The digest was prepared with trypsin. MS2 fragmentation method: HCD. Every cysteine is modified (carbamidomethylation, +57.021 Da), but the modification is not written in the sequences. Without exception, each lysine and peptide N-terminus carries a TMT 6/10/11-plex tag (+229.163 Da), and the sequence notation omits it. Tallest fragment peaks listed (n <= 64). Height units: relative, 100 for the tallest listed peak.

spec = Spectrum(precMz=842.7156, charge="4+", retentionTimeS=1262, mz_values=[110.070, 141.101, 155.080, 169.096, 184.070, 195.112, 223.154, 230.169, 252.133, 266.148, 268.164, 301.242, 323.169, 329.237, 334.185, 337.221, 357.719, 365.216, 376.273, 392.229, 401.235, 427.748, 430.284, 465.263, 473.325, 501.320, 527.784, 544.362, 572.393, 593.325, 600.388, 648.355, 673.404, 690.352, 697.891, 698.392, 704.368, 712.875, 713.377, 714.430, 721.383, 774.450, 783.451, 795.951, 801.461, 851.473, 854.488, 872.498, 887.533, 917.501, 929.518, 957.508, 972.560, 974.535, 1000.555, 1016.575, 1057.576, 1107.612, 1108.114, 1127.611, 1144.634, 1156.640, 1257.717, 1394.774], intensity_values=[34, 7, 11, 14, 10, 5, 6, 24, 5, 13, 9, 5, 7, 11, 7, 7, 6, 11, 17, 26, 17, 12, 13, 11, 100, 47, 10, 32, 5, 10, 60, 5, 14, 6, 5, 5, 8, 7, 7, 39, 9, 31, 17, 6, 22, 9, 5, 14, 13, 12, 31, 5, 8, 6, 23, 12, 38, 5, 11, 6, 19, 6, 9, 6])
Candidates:
#1 VTAVNSAGAGPPAVLDQPVHIQEITEAPK (confidence 0.99)
Formula: C144[13C]8H249N37[15N]2O46 | Monoisotopic mass: 3366.8553 Da | Bonds covered: 23 of 28 | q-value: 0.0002 | Measured neutral mass: 3366.833 Da | Residues whose order the peaks leave open: P12-L15, D16-Q17, P18-V19
Marked peaks: 110.070 immonium H, 141.101 internal-PA-CO, 155.080 internal-GP, 169.096 internal-PA, 195.112 internal-PP, 230.169 intact tag, 252.133 internal-GPP, 266.148 internal-PPA, 268.164 internal-PAV, 301.242 a1+, 323.169 internal-AGPP, 329.237 b1+, 334.185 internal-PVH, 365.216 internal-PPAV, 376.273 y1+, 430.284 b2+, 473.325 y2+, 501.320 b3+, 544.362 y3+, 572.393 a4+, 593.325 internal-PPAVLD, 600.388 b4+, 673.404 y4+, 697.891 y10++, 698.392 y10++ iso1, 704.368 internal-PVHIQE, 714.430 b5+, 774.450 y5+, 783.451 b6-H2O+, 795.951 y12++, 801.461 b6+, 851.473 y13-NH3++, 854.488 b7-H2O+, 872.498 b7+, 887.533 y6+, 917.501 y14++, 929.518 b8+, 972.560 a9+, 1000.555 b9+, 1016.575 y7+, 1057.576 b10+, 1107.612 y18++, 1108.114 y18++ iso1, 1127.611 y8-NH3+, 1144.634 y8+, 1257.717 y9+, 1394.774 y10+